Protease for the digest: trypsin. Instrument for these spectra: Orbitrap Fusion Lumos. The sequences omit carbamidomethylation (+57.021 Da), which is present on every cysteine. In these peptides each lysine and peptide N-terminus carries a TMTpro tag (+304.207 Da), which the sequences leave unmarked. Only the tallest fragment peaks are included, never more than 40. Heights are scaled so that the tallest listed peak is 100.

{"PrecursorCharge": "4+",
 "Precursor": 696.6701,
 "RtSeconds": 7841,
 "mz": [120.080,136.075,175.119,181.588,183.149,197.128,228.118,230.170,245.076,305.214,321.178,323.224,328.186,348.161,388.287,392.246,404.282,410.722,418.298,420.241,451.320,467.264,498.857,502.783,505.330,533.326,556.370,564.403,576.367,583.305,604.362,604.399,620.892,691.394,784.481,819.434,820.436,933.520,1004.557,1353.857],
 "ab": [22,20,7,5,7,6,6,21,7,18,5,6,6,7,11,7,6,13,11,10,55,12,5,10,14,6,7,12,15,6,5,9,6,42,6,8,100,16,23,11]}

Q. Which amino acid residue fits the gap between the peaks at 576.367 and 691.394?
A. The spacing of 115.027 matches aspartate (D), whose residue mass is 115.027.

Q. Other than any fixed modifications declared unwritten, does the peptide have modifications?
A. Modifications to report: none.

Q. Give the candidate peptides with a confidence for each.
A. SLADELALVDVLEDKLK - almost certain

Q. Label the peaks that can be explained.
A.
int. DE: 245.08
cleaved tag: 305.21
int. LVD: 328.19
b1: 392.25
y1: 451.32
y3++: 498.86
b2: 505.33
y4++: 556.37
y2: 564.40
b3: 576.37
y5++: 620.89
b4: 691.39
y8++: 784.48
b5: 820.44
b6: 933.52
b7: 1004.56
y6: 1353.86